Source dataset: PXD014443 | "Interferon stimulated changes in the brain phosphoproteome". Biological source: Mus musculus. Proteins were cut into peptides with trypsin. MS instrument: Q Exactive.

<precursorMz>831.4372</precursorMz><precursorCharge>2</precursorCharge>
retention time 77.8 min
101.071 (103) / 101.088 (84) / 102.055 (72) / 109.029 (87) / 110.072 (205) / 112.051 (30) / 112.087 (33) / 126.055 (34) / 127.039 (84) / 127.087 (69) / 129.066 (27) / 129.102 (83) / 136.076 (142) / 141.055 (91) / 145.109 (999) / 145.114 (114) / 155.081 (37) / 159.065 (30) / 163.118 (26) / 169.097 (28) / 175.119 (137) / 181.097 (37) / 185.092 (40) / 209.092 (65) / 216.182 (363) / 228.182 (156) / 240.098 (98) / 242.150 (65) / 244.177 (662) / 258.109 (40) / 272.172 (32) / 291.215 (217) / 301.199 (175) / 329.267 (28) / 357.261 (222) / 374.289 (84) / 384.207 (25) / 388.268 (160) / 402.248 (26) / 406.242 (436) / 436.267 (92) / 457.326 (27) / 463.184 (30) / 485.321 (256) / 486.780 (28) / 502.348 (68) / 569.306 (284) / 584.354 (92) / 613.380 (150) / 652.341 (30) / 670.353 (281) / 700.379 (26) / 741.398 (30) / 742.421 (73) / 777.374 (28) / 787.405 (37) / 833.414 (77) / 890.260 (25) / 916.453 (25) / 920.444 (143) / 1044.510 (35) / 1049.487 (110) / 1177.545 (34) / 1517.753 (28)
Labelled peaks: y1 +R 175.12 | y9 1049.49 | y10 +Q 1177.55 | b1 +(+144.10)-V 244.18 | b2 +L 357.26 | b3 +Q 485.32 | b4 +Q 613.38 | a1 216.18 | a2 329.27 | a3 457.33 | Imm-Q 101.07 | Imm-E 102.06 | Imm-R-NH3 112.09 | intact tag 145.11
Match: (+144.10)-VLQQPSADLEFDR
Match confidence: 90%
PTMs: an iTRAQ 4-plex tag on the N-terminus
Elemental formula: C70[13C]3H116N19[15N]O24
Monoisotopic mass: 1660.8542 Da
Error: +3.4 ppm
Explained intensity: 43%
Bond coverage: 5 of 12
From protein: Glutaredoxin domain-containing cysteine-rich protein 1 (Grxcr1, Q50H32)
Location: 126-138
Observed mass: 1660.860 Da
Residues the ladder does not order: P5-D12